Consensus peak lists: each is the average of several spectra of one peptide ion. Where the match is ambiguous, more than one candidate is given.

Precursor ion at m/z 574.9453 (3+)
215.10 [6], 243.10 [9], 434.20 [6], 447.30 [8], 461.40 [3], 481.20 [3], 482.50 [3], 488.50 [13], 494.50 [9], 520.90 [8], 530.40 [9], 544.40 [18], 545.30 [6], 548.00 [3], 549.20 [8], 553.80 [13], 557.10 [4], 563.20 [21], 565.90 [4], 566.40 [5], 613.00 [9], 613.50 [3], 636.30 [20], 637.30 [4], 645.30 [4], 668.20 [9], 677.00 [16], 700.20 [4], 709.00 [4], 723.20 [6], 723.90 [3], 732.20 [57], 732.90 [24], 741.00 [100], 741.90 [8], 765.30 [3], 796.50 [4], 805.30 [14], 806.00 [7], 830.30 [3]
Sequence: LEQQALM[+15.9949]KESDEASK 0.99
Molecular formula: C70H119N19O29S | Explained intensity: 66% | Backbone bonds with an ion: 10 of 14 | Protein: Chaperone protein ClpB (clpB, P63284) | Location: 424-438
Ions assigned:
215.10 [6] [a2], 243.10 [9] [b2], 434.20 [6] [y4], 447.30 [8] [y8^2+], 461.40 [3] [unassigned], 481.20 [3] [b4-18], 482.50 [3] [unassigned], 488.50 [13] [unassigned], 494.50 [9] [y13^3+], 520.90 [8] [y9^2+], 530.40 [9] [unassigned], 544.40 [18] [b9^2+], 545.30 [6] [unassigned], 548.00 [3] [unassigned], 549.20 [8] [y5], 553.80 [13] [unassigned], 557.10 [4] [unassigned], 563.20 [21] [unassigned], 565.90 [4] [unassigned], 566.40 [5] [unassigned], 613.00 [9] [y11^2+], 613.50 [3] [unassigned], 636.30 [20] [y6], 637.30 [4] [y6 iso1], 645.30 [4] [b11^2+], 668.20 [9] [unassigned], 677.00 [16] [y12^2+], 700.20 [4] [unassigned], 709.00 [4] [unassigned], 723.20 [6] [unassigned], 723.90 [3] [unassigned], 732.20 [57] [y13-18^2+ or y13-17^2+], 732.90 [24] [unassigned], 741.00 [100] [y13^2+], 741.90 [8] [unassigned], 765.30 [3] [y7], 796.50 [4] [unassigned], 805.30 [14] [y14^2+], 806.00 [7] [unassigned], 830.30 [3] [b7]

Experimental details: The sample under study is from Escherichia coli. Tandem mass spectra were obtained by CID. Fragments were measured at unit resolution, so match them within 0.5 m/z.